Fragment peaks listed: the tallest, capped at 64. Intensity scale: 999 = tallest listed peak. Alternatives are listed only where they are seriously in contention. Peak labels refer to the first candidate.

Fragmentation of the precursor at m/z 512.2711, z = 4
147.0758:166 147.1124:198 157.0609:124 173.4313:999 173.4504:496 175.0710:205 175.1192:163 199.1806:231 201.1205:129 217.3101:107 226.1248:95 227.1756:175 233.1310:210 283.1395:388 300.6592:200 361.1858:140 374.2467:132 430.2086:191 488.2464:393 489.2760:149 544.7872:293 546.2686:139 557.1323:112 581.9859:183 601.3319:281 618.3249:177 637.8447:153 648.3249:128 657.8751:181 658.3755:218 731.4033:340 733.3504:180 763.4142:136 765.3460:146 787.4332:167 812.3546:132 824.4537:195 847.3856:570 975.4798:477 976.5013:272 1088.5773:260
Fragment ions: 847.3856 -> y7+, 975.4798 -> y8+, 488.2464 -> y8++, 283.1395 -> y7+++, 731.4033 -> y12++, 544.7872 -> y9++, 601.3319 -> y10++, 1088.5773 -> y9+, 199.1806 -> internal II-CO, 658.3755 -> y11++ isotope, 175.0710 -> b2+, 300.6592 -> y5-H2O++, 430.2086 -> internal PGQF, 581.9859 -> y15+++, 657.8751 -> y11++, 733.3504 -> y6+, 618.3249 -> y5+, 227.1756 -> internal II, 147.0758 -> a2+, 175.1192 -> y1+, 489.2760 -> y4+, 361.1858 -> y3+, 374.2467 -> internal FII, 157.0609 -> b2-H2O+
Assignment: SSQPGQFIIIKNDEKGER (confidence 0.99)
PTMs: none | Chemical formula: C88H144N26O30 | Calculated monoisotopic mass: 2045.0542 Da | Error: +0.5 ppm | Explained intensity: 60% | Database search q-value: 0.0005 | Protein: Ferredoxin--NADP(+) reductase subunit alpha (CD630_15360, Q18C55) | Taxon: Clostridioides difficile | Observed mass: 2045.055 Da

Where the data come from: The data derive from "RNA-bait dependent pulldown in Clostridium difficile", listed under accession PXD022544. Taxonomy: Clostridioides difficile 630. Experimental condition: strain: 630; material: cell lysate; extract: RNA-bait pull-down eluate (streptavidin beads). Protease for the digest: trypsin. Acquisition details: instrument Orbitrap Fusion, fragmentation HCD.